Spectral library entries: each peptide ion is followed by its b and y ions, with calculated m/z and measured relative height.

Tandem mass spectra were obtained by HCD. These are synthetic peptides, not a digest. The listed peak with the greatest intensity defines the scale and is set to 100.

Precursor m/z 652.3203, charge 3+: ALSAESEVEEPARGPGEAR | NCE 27
185.128	21 "b2";
246.156	4 "y2";
272.160	8 "b3";
343.198	2 "b4";
455.746	6 "y9²⁺";
472.240	3 "b5";
520.268	7 "y10²⁺";
584.789	12 "y11²⁺";
586.294	1 "y6";
634.323	17 "y12²⁺";
698.844	14 "y13²⁺";
742.360	50 "y14²⁺";
806.882	36 "y15²⁺";
842.400	24 "y16²⁺";
885.916	100 "y17²⁺"

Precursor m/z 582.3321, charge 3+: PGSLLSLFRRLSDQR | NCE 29
155.081	2 "b2";
175.119	4 "y1";
242.114	1 "b3";
303.178	72 "y2";
564.338	2 "b10²⁺";
618.321	1 "y5";
639.357	2 "y10²⁺";
695.899	1 "y11²⁺";
721.909	100 "b13²⁺";
785.939	2 "b14²⁺";
795.957	2 "y13²⁺";
824.468	3 "y14²⁺"

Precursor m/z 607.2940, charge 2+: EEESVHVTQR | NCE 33
175.119	25 "y1";
259.092	20 "b2";
303.178	10 "y2";
320.680	36 "y5²⁺";
370.214	11 "y6²⁺";
388.135	9 "b3";
404.225	45 "y3";
413.730	8 "y7²⁺";
475.167	7 "b4";
478.251	22 "y8²⁺";
503.294	44 "y4";
542.773	13 "y9²⁺";
640.353	100 "y5";
711.294	6 "b6";
739.421	17 "y6";
810.363	6 "b7";
826.453	27 "y7";
955.496	23 "y8"

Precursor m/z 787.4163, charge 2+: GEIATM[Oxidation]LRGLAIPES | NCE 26
235.092	2 "y2";
300.155	2 "b3";
332.145	100 "y3";
445.229	4 "y4";
529.787	1 "b10²⁺";
565.305	5 "b11²⁺";
621.847	1 "b12²⁺";
670.374	1 "b13²⁺";
1058.566	2 "b10";
1129.603	7 "b11";
1203.640	1 "y11";
1242.688	46 "b12"

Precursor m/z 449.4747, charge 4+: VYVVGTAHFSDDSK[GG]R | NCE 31
175.119	7 "y1";
252.648	1 "y3²⁺";
263.139	48 "b2";
362.207	6 "b3";
417.257	3 "y2";
426.534	3 "y10³⁺";
478.564	1 "y12³⁺";
504.289	13 "y3";
553.255	32 "y8²⁺";
588.773	13 "y9²⁺";
619.316	8 "y4";
639.297	31 "y10²⁺";
667.808	100 "y11²⁺";
717.342	65 "y12²⁺";
734.343	7 "y5";
766.876	5 "y13²⁺";
821.375	26 "y6";
968.443	26 "y7";
1105.502	4 "y8"